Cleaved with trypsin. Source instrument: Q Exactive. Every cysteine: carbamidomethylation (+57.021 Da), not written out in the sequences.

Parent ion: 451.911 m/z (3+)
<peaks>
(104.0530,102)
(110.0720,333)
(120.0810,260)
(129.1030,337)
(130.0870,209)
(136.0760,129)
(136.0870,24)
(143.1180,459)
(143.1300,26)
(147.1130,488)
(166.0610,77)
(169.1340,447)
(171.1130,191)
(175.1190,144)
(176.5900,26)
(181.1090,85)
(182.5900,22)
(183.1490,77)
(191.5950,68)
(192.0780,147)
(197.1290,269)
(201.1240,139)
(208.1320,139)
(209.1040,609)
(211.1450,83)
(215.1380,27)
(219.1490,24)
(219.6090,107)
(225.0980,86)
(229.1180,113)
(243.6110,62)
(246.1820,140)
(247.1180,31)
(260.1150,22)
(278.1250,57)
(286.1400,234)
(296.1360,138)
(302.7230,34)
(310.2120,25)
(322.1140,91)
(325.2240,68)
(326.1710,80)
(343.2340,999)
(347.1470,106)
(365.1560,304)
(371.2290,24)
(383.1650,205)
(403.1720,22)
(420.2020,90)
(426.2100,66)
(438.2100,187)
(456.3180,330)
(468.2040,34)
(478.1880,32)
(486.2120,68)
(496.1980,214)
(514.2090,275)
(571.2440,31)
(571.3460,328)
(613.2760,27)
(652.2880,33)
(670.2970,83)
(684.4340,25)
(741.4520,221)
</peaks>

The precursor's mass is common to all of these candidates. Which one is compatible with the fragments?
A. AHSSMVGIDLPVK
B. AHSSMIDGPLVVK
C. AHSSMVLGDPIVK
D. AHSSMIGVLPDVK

AHSSMVGIDLPVK, labeled A.

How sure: almost certain, 99%
Ions assigned:
| m/z | ion |
|---|---|
| 147.1130 | y1 +K |
| 246.1820 | y2 +V |
| 343.2340 | y3 +P |
| 456.3180 | y4 +L |
| 571.3460 | y5 +D |
| 684.4340 | y6 +I |
| 741.4520 | y7 +G |
| 371.2290 | y7^2 |
| 209.1040 | b2 +AH |
| 296.1360 | b3 +S |
| 383.1650 | b4 +S |
| 514.2090 | b5 +M |
| 613.2760 | b6 +V |
| 670.2970 | b7 +G |
| 129.1030 | y1-H2O |
| 130.0870 | y1-NH3 |
| 325.2240 | y3-H2O |
| 278.1250 | b3-H2O |
| 365.1560 | b4-H2O |
| 496.1980 | b5-H2O |
| 652.2880 | b7-H2O |
| 181.1090 | a2 |
| 486.2120 | a5 |
| 143.1180 | int. GI-CO |
| 169.1340 | int. PV-CO |
| 171.1130 | int. GI |
| 183.1490 | int. LP-CO |
| 197.1290 | int. PV |
| 201.1240 | int. ID-CO |
| 211.1450 | int. LP |
| 225.0980 | int. HS |
| 229.1180 | int. ID |
| 286.1400 | int. GID |
| 310.2120 | int. LPV |
| 326.1710 | int. DLP |
| 104.0530 | M immonium |
| 110.0720 | H immonium |